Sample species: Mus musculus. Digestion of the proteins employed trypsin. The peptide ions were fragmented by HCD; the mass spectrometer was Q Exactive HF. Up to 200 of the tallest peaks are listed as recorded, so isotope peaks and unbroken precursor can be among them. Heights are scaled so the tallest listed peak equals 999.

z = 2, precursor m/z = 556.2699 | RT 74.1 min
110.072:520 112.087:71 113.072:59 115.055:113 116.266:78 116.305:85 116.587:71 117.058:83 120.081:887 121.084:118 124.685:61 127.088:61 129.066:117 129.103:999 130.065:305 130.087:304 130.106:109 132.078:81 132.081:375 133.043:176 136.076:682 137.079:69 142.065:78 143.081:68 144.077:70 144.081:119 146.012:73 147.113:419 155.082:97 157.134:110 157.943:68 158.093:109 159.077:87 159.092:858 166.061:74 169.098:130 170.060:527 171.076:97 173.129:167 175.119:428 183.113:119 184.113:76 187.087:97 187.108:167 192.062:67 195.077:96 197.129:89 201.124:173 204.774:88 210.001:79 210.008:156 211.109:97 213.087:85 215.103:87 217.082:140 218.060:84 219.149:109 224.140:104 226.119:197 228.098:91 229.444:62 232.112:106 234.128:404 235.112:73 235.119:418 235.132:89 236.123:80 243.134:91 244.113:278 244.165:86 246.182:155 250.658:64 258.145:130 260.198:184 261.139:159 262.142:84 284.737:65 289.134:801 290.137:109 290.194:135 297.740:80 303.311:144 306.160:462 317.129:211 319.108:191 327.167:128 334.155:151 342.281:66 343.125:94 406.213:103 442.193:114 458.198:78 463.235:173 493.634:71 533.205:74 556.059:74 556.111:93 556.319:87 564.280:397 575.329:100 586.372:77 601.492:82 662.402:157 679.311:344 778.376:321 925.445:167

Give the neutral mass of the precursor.
The m/z less the proton mass (1.00728), all multiplied by 2, is 1110.525 Da.

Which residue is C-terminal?
K, lysine.

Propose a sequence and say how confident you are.
WFVDTGC[Carbamidomethyl]VK
Confidence: 0.99

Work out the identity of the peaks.
120.081 immonium F | 121.084 immonium F iso1 | 129.103 y1-H2O | 130.087 y1-NH3 | 130.106 y1-H2O iso1 | 133.043 immonium C(cam) | 147.113 y1 | 159.092 immonium W | 246.182 y2 | 306.160 a2 | 317.129 internal GC[Carbamidomethyl]V | 319.108 internal TGC[Carbamidomethyl] | 334.155 b2 | 406.213 y3 | 463.235 y4 | 564.280 y5 | 679.311 y6 | 778.376 y7 | 925.445 y8

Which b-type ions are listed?
b2.

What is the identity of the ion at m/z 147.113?
m/z 147.113 is identified as y1, representing the last residue (K), charge 1+.

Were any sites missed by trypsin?
It has none.

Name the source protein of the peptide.
Rho guanine nucleotide exchange factor 38 (Arhgef38, Q80VK6), residues 623 to 631.